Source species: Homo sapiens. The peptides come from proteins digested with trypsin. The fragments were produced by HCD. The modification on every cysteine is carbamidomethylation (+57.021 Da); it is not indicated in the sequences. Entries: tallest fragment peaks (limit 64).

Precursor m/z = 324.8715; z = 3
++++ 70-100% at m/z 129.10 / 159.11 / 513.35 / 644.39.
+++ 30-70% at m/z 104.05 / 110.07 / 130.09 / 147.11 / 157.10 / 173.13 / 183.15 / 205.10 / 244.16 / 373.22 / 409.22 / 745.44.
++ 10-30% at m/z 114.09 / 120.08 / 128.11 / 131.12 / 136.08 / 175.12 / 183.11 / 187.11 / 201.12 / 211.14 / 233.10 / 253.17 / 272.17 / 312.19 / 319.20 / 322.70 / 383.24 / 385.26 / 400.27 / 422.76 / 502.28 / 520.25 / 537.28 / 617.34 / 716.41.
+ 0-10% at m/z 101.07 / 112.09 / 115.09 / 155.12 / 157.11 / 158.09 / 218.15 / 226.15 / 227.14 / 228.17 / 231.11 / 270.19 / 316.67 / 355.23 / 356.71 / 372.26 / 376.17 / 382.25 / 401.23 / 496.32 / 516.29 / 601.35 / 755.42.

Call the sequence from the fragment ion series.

Precursor m/z 324.8715, charge 3+, neutral mass 971.593 Da.

Series: y; read from: C-terminus; start: water plus a proton (19.018):
y1 147.11: +128.09 = K
y2 244.16: +97.05 = P
y3 400.27: +156.11 = R
y4 513.35: +113.08 = L/I
y5 644.39: +131.04 = M
y6 745.44: +101.05 = T
Intact peptide (MH+) less the final y ion: 227.16 = a gap (could be K + V, in either order)

The steps fix {227.16}TMLRPK, where a mass stands for residues that they leave open. Any L could be I.

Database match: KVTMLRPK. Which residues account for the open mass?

The gap of 227.16 is KV, calculated 227.163.
The peptide's calculated mass is 971.595 Da.

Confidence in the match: 0.99
Matched peaks:
104.05  immonium M
112.09  immonium R-NH3
129.10  y1-H2O
130.09  y1-NH3
147.11  y1
173.13  int(VT-CO)
183.11  int(VT-H2O)
201.12  int(VT)
205.10  int(TM-CO)
211.14  b2-NH3
226.15  y2-H2O
227.14  y2-NH3
228.17  b2
233.10  int(TM)
244.16  y2
270.19  int(LR)
312.19  b3-NH3
319.20  precursor-NH3 3+
322.70  y5 2+
356.71  b6-NH3 2+
373.22  y6 2+
382.25  y3-H2O
383.24  y3-NH3
400.27  y3
401.23  int(MLR)
422.76  y7 2+
496.32  y4-NH3
502.28  int(TMLR)
513.35  y4
644.39  y5
745.44  y6